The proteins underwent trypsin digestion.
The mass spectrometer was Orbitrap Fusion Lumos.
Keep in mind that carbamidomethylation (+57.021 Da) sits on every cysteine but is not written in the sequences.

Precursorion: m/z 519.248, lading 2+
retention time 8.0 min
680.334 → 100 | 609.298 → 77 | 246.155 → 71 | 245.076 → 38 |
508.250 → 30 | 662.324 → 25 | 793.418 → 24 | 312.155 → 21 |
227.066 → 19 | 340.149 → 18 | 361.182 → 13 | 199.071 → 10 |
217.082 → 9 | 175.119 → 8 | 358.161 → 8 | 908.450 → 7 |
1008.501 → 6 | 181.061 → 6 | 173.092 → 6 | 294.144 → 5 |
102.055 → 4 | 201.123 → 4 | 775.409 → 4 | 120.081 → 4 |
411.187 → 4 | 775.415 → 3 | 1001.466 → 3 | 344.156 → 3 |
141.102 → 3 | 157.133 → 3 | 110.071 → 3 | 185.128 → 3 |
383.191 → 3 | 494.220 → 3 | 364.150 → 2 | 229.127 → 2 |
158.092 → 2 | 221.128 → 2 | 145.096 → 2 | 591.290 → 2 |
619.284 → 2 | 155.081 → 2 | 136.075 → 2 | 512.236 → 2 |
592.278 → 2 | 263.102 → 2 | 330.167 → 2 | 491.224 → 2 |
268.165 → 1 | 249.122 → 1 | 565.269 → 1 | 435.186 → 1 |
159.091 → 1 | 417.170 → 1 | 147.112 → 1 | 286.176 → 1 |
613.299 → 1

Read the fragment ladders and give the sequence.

Precursor at m/z 519.248 and 2+, hence neutral mass 1036.481 Da.

y ladder, starting at 19.018 for water plus a proton, read from the C-terminus:
y1 175.119: +156.101 = R
y2 246.155: +71.036 = A
y3 361.182: +115.027 = D
y4 508.250: +147.068 = F
y5 609.298: +101.048 = T
y6 680.334: +71.036 = A
y7 793.418: +113.084 = L/I
y8 908.450: +115.032 = D
Last y ion to MH+: 129.04 = E

We read the b series from the N-terminus, starting from a proton (1.007):
b2 245.076: +244.069 = perhaps D + E, or M(+15.99) + P (order unknown)
b3 358.161: +113.085 = L/I

Peptide: EDIATFDAR | calculated mass: 1036.483 Da. Telling L from I takes more than these masses.

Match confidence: firm, 99%
Assigned peaks:
ion	m/z
a1	102.055
imm(F)	120.081
internal AT-CO	145.096
internal AT-H2O	155.081
internal IA-CO	157.133
y1-NH3	158.092
internal AT	173.092
y1	175.119
internal IA	185.128
a2	217.082
internal TF-CO	221.128
b2-H2O	227.066
y2-NH3	229.127
b2	245.076
y2	246.155
internal TF	249.122
internal FD	263.102
internal IAT-H2O	268.165
internal IAT	286.176
a3	330.167
b3-H2O	340.149
y3-NH3	344.156
b3	358.161
y3	361.182
internal TFD	364.150
b4-H2O	411.187
internal ATFD	435.186
y4-NH3	491.224
y4	508.250
b5-H2O	512.236
y5-H2O	591.290
y5	609.298
y6-H2O	662.324
y6	680.334
y7-H2O	775.409
y7	793.418
y8	908.450